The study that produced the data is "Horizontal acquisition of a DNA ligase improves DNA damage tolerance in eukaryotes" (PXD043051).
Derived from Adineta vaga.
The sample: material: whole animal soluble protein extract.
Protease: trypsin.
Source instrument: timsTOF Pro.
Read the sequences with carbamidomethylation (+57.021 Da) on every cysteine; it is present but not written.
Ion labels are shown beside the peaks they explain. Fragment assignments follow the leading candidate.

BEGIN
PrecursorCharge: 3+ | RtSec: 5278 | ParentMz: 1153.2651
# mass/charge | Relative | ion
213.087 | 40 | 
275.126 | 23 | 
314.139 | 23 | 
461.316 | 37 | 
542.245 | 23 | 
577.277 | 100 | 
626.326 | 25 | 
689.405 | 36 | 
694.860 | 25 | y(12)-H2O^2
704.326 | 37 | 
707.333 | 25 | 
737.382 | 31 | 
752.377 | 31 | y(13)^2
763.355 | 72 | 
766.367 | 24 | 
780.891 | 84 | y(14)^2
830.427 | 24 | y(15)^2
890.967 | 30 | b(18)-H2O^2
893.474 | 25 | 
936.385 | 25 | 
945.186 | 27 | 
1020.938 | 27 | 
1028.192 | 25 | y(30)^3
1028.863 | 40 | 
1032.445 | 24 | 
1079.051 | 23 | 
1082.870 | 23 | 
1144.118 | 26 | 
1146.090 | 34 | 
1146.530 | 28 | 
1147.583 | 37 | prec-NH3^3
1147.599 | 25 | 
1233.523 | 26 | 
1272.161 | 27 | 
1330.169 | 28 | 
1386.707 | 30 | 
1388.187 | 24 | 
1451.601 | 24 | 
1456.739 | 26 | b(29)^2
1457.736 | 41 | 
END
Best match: VLYLGAANGTTVSHVSDIVGPEGLVYAVEFSHR
Match confidence: about even, 60%
Not ruled out: nothing close